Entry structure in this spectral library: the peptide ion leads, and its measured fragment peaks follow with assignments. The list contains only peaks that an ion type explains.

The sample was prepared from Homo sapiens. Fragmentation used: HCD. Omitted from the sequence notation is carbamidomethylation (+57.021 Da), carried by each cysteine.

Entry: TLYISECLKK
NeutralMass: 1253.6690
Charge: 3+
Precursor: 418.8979
mz_values: [187.144, 136.076, 249.160, 764.398, 129.103, 215.139, 277.155, 877.482, 147.113, 377.113, 439.245, 520.777, 548.323, 130.086, 275.209, 382.702, 677.365, 490.196, 133.043]
intensity_values: [100.0, 62.3, 58.7, 52.2, 21.1, 13.8, 10.2, 9.0, 8.0, 7.6, 6.9, 6.7, 6.0, 5.4, 5.3, 5.1, 3.7, 3.3, 2.6]
ann: ["a2", "immonium Y", "LY-CO internal", "y6", "y1-H2O", "b2", "LY internal", "y7", "y1", "SEC internal", "y7 2+", "y8 2+", "y4", "y1-NH3", "y2", "y6 2+", "y5", "ISEC internal", "immonium C(cam)"]
Match confidence: 99%

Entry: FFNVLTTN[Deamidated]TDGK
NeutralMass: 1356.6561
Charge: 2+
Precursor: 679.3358
mz_values: [120.081, 129.102, 850.413, 147.113, 267.150, 737.328, 409.188, 186.123, 295.143, 420.211, 130.087, 636.283]
intensity_values: [100.0, 46.2, 28.1, 27.9, 27.6, 23.9, 23.7, 18.6, 18.3, 18.1, 14.9, 11.4]
ann: ["immonium F", "y1-H2O", "y8", "y1", "a2", "y7", "b3", "y2-H2O", "b2", "y4", "y1-NH3", "y6"]
Match confidence: 99%

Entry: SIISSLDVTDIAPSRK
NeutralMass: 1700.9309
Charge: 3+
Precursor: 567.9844
mz_values: [173.129, 201.124, 887.499, 694.876, 487.301, 751.418, 558.339, 671.423, 1101.595, 786.450, 651.360, 403.184, 986.567, 270.146, 316.152, 551.302, 607.844, 314.209, 288.157, 493.788, 742.411, 685.869, 1301.716, 175.072, 1214.681, 229.119, 383.231, 183.114, 444.253]
intensity_values: [100.0, 43.3, 35.9, 31.3, 31.0, 28.7, 27.3, 18.3, 16.0, 14.9, 13.0, 11.5, 11.1, 10.7, 8.3, 5.8, 5.6, 3.9, 3.5, 3.2, 3.0, 2.9, 2.9, 2.7, 2.7, 2.4, 2.4, 2.3, 2.2]
ann: ["a2", "b2", "y8", "y13 2+", "y4", "y14 2+", "y5", "y6", "y10", "y7", "y12 2+", "SSLD internal", "y9", "ISS-H2O internal", "SLD internal", "y10 2+", "y11 2+", "b3", "ISS internal", "y9 2+", "y14-H2O 2+", "y13-H2O 2+", "y12", "SS internal", "y11", "LD internal", "b4-H2O", "b2-H2O", "y8 2+"]
Match confidence: 99%